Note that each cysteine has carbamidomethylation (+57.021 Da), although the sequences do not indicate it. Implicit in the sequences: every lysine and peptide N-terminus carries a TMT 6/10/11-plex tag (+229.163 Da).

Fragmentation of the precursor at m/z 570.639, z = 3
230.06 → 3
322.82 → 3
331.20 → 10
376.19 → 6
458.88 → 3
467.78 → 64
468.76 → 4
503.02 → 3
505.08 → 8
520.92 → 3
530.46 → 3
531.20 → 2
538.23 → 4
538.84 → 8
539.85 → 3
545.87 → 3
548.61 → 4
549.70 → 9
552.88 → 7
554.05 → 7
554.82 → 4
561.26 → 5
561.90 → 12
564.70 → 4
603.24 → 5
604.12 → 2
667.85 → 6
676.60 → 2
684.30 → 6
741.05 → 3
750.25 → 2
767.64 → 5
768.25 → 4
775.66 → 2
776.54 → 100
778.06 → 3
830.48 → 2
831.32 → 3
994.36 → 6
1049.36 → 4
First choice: LCTGDASDREK
Confidence in the match: 99%
Calculated monoisotopic mass: 1708.8820 Da
Matched intensity: 60%
Cleavages seen: 4 of 10
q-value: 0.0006
Source protein: Uronate isomerase (uxaC, Q8XAI7)
Protein positions: 74-84
Observed mass: 1708.895 Da
Stretches of unproven order: C2-S7, D8-R9
Fragment assignments:
- y1, 376.19
- y2, 505.08
- y4, 776.54
- y10^2, 684.30
- b9^2, 603.24
- b10^2, 667.85
- y3^2 or b4^2, 331.20
- y6^2 or b7^2, 467.78

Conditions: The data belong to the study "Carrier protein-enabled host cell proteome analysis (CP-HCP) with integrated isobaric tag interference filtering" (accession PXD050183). The sample analysed here came from Escherichia coli. Sample details: strain: DH5-alpha; material: cell lysate digest; medium: LB broth. Proteolysis: trypsin. Fragment spectra were generated by CID and measured on Orbitrap Fusion. Fragment tolerance: 0.5 m/z.